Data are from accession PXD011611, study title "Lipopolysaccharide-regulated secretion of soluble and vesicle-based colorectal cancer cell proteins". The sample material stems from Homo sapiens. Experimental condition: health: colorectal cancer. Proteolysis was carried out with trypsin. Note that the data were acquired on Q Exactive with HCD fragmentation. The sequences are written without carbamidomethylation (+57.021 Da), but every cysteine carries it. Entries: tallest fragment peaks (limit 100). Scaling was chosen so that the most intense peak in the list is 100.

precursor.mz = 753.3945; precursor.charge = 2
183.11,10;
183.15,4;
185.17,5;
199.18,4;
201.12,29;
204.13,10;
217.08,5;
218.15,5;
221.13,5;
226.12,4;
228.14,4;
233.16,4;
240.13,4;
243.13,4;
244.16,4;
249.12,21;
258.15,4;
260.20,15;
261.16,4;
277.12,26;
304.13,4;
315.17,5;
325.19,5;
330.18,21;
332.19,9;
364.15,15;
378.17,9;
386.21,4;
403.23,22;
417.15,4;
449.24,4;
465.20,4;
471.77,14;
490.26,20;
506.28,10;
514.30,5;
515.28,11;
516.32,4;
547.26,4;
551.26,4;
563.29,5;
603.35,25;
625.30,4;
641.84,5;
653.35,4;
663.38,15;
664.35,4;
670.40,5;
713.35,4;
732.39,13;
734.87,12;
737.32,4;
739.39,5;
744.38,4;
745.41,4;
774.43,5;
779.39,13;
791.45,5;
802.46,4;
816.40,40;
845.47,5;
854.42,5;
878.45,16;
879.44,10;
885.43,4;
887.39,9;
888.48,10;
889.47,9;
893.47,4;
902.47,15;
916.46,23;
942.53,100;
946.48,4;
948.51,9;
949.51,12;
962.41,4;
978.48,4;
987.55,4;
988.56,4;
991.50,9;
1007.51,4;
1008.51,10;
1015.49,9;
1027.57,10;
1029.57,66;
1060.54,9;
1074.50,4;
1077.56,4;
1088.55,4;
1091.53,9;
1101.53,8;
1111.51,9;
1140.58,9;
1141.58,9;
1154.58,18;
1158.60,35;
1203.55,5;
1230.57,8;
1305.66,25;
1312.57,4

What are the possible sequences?
VTFESPLELSAQGK, probability 99%

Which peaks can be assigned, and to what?
b2-18 183.11, b2 201.12, y2 204.13, internal-ES 217.08, internal-TF-28 221.13, internal-LE 243.13, internal-TF 249.12, internal-FE 277.12, y3-17 315.17, b3-18 330.18, y3 332.19, internal-FES 364.15, internal-TFE 378.17, y4-17 386.21, y4 403.23, internal-TFES 465.20, y9^2 471.77, y5 490.26, y10-18^2 506.28, y10^2 515.28, y6 603.35, y12^2 653.35, y7 732.39, y8 845.47, b8-18 885.43, y9 942.53, y10 1029.57, y11-18 1140.58, y11-17 1141.58, y11 1158.60, y12 1305.66

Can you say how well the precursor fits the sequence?
Error -1.9 ppm vs. calculated m/z 753.3959.

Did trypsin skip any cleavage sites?
No, none.

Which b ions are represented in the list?
b2.